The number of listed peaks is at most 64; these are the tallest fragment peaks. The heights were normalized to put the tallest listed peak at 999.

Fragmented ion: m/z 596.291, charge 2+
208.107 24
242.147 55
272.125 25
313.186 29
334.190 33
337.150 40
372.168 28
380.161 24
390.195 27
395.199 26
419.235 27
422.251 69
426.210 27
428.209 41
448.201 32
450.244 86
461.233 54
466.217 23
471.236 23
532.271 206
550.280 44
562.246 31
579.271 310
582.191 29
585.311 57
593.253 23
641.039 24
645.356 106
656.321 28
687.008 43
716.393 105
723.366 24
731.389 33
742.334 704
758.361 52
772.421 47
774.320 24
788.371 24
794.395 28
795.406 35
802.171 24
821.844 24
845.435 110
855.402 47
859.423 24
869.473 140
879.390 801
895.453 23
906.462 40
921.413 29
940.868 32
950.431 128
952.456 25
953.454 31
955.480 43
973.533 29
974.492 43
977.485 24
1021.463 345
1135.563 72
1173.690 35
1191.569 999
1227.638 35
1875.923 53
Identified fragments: {"b3": 242.15, "b4": 313.19, "internal-AHY": 372.17, "y3": 419.24, "a5": 422.25, "b5": 450.24, "y4-NH3": 562.25, "y4": 579.27, "y5": 742.33, "y6": 879.39, "y7": 950.43, "y8": 1021.46, "precursor": 1191.57}
Proposed peptides:
1. GLAAHYC(cam)FPR - secure
Mods: carbamidomethylation on C7
Bonds covered: 6 of 9
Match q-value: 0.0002
From protein: AP-3 complex subunit beta-1 (Ap3b1, Q9Z1T1)
Location: 892-901
Organism: Mus musculus
Neutral mass: 1190.567 Da

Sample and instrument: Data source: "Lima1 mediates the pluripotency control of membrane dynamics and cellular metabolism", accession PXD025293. The sample derives from Mus musculus. Recorded for this sample: treatment: proximity-dependent biotinylation of Lima1 interactors; extract: anti-biotin antibody enrichment of biotinylated peptides. The protein sample was treated with trypsin for digestion. Acquisition instrument: timsTOF Pro. The software merged each recognised isotope cluster into one peak at charge 1.